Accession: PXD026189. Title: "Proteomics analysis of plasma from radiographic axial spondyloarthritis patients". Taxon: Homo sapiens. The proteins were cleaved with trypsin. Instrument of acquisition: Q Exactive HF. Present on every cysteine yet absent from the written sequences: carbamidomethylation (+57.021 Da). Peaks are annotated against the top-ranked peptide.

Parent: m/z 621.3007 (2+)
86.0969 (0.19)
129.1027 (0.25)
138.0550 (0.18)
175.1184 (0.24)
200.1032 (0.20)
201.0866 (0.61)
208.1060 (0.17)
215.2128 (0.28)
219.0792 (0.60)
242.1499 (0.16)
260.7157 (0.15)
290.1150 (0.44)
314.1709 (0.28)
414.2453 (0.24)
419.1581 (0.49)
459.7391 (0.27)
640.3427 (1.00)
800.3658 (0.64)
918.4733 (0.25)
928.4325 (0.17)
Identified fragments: 175.1184 -> y1 +R | 414.2453 -> y4 +PAA | 640.3427 -> y6 +PQ[+0.9840] | 800.3658 -> y7 +C | 928.4325 -> y8 +Q | 201.0866 -> b2 +AE | 314.1709 -> b3 +L | 242.1499 -> internal LQ | 86.0969 -> imm L/I
Best match: AELQCPQ[+0.9840]PAAR (confidence 0.95)
Chemical formula: C51H84N16O18S; Monoisotopic mass: 1240.5870 Da; Precursor mass error: -0.1 ppm; Explained intensity: 52%; Backbone bonds with an ion: 6 of 10; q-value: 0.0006; Protein match: Complement C3 (C3, P01024); Residues: 658-668; Protein's organism: Homo sapiens; Neutral mass: 1240.587 Da; Residues the ladder does not order: A1-E2, P6-Q7, P8-A10